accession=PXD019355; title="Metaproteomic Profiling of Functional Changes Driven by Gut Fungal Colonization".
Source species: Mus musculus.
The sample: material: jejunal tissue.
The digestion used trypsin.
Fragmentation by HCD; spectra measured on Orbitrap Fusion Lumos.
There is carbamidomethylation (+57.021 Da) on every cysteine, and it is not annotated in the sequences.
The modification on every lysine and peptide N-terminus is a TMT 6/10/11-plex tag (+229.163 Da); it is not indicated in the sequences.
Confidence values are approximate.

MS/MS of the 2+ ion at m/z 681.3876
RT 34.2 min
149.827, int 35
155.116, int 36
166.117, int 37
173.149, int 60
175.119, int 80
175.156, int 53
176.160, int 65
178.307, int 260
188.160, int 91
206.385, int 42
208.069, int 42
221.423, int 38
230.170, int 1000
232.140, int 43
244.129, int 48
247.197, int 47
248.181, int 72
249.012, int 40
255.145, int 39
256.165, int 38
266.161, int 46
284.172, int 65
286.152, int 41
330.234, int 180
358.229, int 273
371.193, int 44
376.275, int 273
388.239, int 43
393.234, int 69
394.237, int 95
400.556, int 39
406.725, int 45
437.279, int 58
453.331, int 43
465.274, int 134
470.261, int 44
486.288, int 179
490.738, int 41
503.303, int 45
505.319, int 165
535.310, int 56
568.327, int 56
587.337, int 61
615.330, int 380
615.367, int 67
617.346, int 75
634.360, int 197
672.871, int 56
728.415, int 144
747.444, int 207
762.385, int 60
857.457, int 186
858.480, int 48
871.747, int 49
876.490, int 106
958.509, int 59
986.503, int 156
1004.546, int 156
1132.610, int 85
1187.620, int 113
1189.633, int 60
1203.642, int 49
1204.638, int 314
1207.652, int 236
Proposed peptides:
#1 QQEIEEK (confidence 50%)
#2 QQELEEK (confidence 50%)
Matched peaks (top candidate): intact tag (230.170) | b3 (615.330) | b1 (358.229) | y1 (376.275) | y4 (747.444) | y3 (634.360) | b5 (857.457) | a1 (330.234) | b2 (486.288) | y2 (505.319) | y6 (1004.546) | b6 (986.503) | b4 (728.415) | y5 (876.490) | a3 (587.337) | a6 (958.509) | prec-NH3 2+ (672.871) | y5-H2O (858.480) | internal QEI (371.193)